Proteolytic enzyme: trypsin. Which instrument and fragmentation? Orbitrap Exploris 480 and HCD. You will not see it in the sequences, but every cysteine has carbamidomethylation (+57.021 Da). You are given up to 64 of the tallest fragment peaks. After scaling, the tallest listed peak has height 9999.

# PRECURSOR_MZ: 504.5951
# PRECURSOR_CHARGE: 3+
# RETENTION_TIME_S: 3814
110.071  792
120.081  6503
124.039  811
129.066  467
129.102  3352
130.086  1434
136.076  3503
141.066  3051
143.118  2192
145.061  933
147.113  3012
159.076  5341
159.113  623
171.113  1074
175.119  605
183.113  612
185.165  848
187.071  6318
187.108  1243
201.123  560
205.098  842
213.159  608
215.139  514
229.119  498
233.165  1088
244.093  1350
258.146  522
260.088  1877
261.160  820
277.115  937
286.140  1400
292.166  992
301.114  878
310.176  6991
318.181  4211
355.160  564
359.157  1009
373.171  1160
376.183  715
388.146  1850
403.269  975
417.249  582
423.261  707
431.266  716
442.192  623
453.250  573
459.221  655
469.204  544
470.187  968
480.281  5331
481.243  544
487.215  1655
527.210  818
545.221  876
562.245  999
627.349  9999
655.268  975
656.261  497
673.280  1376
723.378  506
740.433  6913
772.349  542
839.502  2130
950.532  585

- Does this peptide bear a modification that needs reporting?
  No modification to report.

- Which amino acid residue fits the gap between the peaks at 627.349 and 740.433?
  Gap 113.084: leucine or isoleucine (L/I), residue mass 113.084.

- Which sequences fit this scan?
  GEVSGDQVIFGIYK, 0.99

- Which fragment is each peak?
  120.081 (immonium F); 129.102 (y1-18); 130.086 (y1-17); 136.076 (immonium Y); 143.118 (int(GI-28)); 145.061 (int(SG)); 147.113 (y1); 159.076 (a2); 159.113 (int(VS-28)); 171.113 (int(GI)); 185.165 (int(VI-28)); 187.071 (b2); 187.108 (int(VS)); 201.123 (int(EV-28)); 205.098 (int(FG)); 213.159 (int(VI)); 229.119 (int(EV)); 233.165 (int(IF-28)); 244.093 (int(DQ)); 258.146 (a3); 260.088 (int(SGD)); 261.160 (int(IF)); 286.140 (b3); 292.166 (y2-18); 301.114 (int(GDQ)); 310.176 (y2); 318.181 (int(IFG)); 355.160 (b4-18); 359.157 (int(VSGD)); 373.171 (b4); 388.146 (int(SGDQ)); 417.249 (int(VIFG)); 423.261 (y3); 431.266 (int(IFGI)); 480.281 (y4); 481.243 (int(FGIY)); 527.210 (b6-18); 545.221 (b6); 627.349 (y5); 655.268 (b7-18); 673.280 (b7); 740.433 (y6); 772.349 (b8); 839.502 (y7); 950.532 (y8-17)

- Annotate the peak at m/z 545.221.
  m/z 545.221 is due to b6, that is, the first 6 residues (GEVSGD), charge 1+.

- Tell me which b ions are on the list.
  b2, b3, b4, b6, b7 and b8.